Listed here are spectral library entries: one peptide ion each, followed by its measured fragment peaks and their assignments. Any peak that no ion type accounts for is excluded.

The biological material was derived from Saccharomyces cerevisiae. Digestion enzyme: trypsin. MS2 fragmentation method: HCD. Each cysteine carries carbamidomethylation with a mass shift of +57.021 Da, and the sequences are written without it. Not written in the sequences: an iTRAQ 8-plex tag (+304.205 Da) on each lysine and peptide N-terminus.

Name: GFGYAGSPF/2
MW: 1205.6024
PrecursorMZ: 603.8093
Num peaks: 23
136.076 27 immonium Y
145.061 2 internal GS
157.097 5 internal SP-CO
166.086 4 y1
167.081 3 internal SP-H2O
185.092 4 internal SP
263.139 100 y2
305.214 4 intact tag
334.241 3 a1
362.236 18 b1
389.182 3 y4-H2O
481.309 10 a2
509.304 15 b2
538.330 3 a3
566.325 60 b3
701.394 35 a4
729.389 36 b4
772.430 3 a5
800.425 10 b5
857.446 8 b6
916.483 4 a7
926.468 2 b7-H2O
944.480 1 b7
Match confidence: 99%